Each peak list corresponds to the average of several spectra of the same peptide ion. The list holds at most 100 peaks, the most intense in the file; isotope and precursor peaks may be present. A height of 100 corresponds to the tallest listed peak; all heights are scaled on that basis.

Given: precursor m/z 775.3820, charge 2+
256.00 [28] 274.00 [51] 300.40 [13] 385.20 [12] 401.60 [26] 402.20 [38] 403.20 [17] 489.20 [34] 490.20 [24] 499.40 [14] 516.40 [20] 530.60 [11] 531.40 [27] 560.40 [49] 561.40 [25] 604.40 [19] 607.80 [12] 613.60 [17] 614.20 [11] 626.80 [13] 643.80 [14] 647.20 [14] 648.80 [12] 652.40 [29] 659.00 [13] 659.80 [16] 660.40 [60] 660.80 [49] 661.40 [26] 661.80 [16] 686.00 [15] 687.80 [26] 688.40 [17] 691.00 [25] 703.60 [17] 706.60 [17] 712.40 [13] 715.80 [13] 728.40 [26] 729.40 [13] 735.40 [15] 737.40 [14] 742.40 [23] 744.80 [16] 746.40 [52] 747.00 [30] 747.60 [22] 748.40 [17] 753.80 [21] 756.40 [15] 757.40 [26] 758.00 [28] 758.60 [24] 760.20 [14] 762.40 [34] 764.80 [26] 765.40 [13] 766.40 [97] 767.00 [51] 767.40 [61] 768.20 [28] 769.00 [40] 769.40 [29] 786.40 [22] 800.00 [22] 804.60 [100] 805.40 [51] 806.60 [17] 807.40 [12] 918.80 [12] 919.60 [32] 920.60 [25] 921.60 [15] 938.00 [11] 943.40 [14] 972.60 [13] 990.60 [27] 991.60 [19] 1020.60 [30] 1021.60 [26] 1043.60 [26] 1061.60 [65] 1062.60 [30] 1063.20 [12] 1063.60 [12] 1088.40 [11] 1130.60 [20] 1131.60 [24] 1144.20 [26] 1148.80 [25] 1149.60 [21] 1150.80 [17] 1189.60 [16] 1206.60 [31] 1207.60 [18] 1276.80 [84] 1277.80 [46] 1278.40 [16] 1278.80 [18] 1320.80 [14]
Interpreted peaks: 274.00 is y3 | 402.20 is y4 | 489.20 is y5 | 560.40 is y6 | 660.40 is y13++ | 728.40 is b7-H2O | 729.40 is b7-H2O isotope | 746.40 is b7 | 766.40 is p-H2O++ | 804.60 is y8 | 805.40 is y8 isotope | 919.60 is y9 | 972.60 is b9-H2O | 990.60 is b9 | 991.60 is b9 isotope | 1020.60 is y10 | 1043.60 is b10-H2O | 1061.60 is b10 | 1062.60 is b10 isotope | 1130.60 is b11-H2O | 1148.80 is b11 | 1206.60 is y12 | 1207.60 is y12 isotope | 1276.80 is b12 | 1277.80 is b12 isotope
What it could be:
  VMLGETDPFASKPGT (0.99)
PTMs: none
Intensity explained: 40%
Residues the ladder does not order: V1-M2, G4-E5, P8-F9, P13-T15

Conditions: The material is from Danio rerio. Fragment ions were generated by CID. Fragment masses are of low resolution, good to about 0.5 m/z.